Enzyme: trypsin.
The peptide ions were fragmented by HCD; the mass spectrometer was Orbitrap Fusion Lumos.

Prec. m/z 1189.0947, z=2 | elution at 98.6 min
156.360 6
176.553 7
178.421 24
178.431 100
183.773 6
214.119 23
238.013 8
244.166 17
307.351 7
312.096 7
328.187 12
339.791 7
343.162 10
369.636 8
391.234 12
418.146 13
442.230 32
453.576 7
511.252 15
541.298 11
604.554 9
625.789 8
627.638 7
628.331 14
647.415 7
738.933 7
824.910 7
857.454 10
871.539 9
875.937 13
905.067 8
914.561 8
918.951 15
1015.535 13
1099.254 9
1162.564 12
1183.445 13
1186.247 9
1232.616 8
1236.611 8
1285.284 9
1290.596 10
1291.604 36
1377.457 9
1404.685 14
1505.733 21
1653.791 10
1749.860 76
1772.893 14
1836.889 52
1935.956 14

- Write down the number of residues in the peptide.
  21 residues long.

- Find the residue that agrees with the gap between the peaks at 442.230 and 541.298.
  Spacing 99.068 -> valine (V), residue mass 99.068.

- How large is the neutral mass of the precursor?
  The calculation (m/z − 1.00728) × 2 returns 2376.175 Da.

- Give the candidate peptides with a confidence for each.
  VNVEVSPFTIEM[+15.9949]SAFGYVFPK
Chance of being right: 0.98

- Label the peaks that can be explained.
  {"244.166": "y2", "391.234": "y3", "857.454": "y7", "1162.564": "y10", "1291.604": "y11", "1404.685": "y12", "1505.733": "y13", "1749.860": "y15", "1836.889": "y16", "918.951": "y16++", "1935.956": "y17", "214.119": "b2", "442.230": "b4", "541.298": "b5", "628.331": "b6", "1772.893": "y16-CH4SO", "328.187": "int VEV", "343.162": "int NVE"}